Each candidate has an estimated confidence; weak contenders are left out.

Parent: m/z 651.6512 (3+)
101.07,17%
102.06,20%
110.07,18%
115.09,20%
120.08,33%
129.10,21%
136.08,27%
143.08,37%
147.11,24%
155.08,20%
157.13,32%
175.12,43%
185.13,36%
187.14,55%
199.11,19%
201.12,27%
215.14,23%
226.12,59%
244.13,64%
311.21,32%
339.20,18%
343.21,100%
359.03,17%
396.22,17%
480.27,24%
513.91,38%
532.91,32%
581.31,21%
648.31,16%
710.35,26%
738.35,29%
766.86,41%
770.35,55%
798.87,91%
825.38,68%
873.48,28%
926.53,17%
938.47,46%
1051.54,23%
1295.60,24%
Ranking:
1) AATIGPM[+15.9949]DELLDETHPAR [99%]
Modified residues: oxidation on M7
Elemental formula: C82H133N23O30S
Calculated mass: 1951.9309 Da
Error: +0.4 ppm
Backbone bonds with an ion: 13 of 17
Source protein: Fe2OG dioxygenase domain-containing protein (AXG93_4448s1290, A0A176VCU7)
Residues: 268-285
Species: Marchantia polymorpha
Precursor neutral mass: 1951.932 Da
Order not fixed by the main ion series: P6-M7, D8-E9, P16-A17
Fragment assignments: 175.12 -> y1; 343.21 -> y3; 480.27 -> y4; 581.31 -> y5; 710.35 -> y6; 825.38 -> y7; 938.47 -> y8; 1051.54 -> y9; 1295.60 -> y11; 648.31 -> y11++; 770.35 -> y13++; 798.87 -> y14++; 143.08 -> b2; 244.13 -> b3; 738.35 -> y13-CH4SO++; 766.86 -> y14-CH4SO++; 226.12 -> b3-H2O; 339.20 -> b4-H2O; 396.22 -> b5-H2O; 115.09 -> a2; 155.08 -> internal GP; 187.14 -> internal TI-CO; 215.14 -> internal TI; 102.06 -> imm. E; 110.07 -> imm. H

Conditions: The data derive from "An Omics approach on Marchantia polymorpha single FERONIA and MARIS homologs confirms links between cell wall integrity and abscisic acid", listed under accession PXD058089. The sample was taken from Marchantia polymorpha. Experimental condition: run type: fraction series; material: thallus with rhizoids; pooled conditions: Tak-1, Tak-2, Mpfer-1, Mpmri-1; extract: strong cation exchange fractionation; fraction: SCX fraction 6. Proteins were proteolysed with trypsin. Measured on Q Exactive Plus (HCD).